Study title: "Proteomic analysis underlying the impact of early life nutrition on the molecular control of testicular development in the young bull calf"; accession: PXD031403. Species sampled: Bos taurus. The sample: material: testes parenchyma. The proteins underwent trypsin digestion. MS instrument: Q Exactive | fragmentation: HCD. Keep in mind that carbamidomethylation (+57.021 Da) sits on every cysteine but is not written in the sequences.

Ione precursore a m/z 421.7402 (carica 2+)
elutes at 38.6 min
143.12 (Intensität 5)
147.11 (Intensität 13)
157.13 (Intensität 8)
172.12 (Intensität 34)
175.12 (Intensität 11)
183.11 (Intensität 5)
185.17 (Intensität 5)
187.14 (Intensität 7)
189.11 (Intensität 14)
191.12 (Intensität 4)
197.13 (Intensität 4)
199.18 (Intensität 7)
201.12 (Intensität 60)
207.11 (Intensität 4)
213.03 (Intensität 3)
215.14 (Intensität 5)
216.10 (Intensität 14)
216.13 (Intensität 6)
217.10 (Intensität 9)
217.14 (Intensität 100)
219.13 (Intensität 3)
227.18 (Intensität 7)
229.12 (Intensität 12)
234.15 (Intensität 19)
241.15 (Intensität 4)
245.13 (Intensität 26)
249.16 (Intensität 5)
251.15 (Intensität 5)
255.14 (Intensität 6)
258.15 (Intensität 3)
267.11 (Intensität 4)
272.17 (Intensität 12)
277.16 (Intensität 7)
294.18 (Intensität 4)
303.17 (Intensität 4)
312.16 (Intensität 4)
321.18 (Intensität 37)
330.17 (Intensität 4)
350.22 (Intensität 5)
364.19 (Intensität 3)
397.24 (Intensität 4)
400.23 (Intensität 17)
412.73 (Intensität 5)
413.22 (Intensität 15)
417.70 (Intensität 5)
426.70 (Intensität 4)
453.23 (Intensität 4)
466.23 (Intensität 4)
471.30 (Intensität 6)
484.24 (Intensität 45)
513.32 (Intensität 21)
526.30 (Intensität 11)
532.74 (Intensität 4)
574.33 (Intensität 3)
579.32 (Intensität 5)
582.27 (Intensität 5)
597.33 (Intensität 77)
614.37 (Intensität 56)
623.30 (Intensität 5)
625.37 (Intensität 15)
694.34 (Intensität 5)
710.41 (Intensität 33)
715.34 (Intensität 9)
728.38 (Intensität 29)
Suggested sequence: DLTLQPR (confident)
Formula: C36H63N11O12; Calculated mass: 841.4658 Da; Precursor mass error: +0.1 ppm; Cleavages seen: 5 of 6; Organism: Bos taurus; Neutral mass: 841.466 Da; Stretches of unproven order: D1-L2
Peak annotations: y1 = 175.12 | a2 = 201.12 | b2 = 229.12 | y2-NH3 = 255.14 | y2 = 272.17 | b3-H2O = 312.16 | b3 = 330.17 | y3 = 400.23 | prec-H2O^2 = 412.73 | y4 = 513.32 | y5 = 614.37
Probably co-isolated: MLIYSSK, 2+, precursor 421.23. Ions: y1 = 147.11 | y2 = 234.15 | b2 = 245.13 | y3 = 321.18 | y4 = 484.24 | y5 = 597.33 | y6 = 710.41